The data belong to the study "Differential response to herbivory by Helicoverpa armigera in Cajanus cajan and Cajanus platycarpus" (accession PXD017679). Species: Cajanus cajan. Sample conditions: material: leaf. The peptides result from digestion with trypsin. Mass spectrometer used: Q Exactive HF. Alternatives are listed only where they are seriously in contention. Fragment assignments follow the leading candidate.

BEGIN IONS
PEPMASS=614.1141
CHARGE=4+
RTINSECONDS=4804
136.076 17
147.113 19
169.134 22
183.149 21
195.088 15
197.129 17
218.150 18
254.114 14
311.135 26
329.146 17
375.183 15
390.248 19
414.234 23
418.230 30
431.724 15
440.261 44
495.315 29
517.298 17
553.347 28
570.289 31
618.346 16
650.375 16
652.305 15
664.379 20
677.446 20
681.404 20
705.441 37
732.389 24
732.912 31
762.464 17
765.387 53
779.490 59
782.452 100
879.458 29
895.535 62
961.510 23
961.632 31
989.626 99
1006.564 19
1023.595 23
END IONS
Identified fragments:
147.113 → y1+
195.088 → internal-GH
329.146 → internal-PSSG
390.248 → b7++
440.261 → y4+
495.315 → b9++
553.347 → y5+
570.289 → internal-PSSGLQ
650.375 → b13-H2O++
664.379 → y6-NH3+
681.404 → y6+
732.912 → y14++
762.464 → b7-NH3+
779.490 → b7+
782.452 → y7+
895.535 → y8+
961.632 → a9+
989.626 → b9+
1006.564 → y9-NH3+
1023.595 → y9+
Rank 1: LK(carb)AGRPIPIPSSGLQITQLGHVK
Match confidence: 20%
Could also be: (carb)-LKAGRPIPIPSSGLQITQLGHVK 15%; something else 65%
Localization is not certain.
Observed mass: 2452.427 Da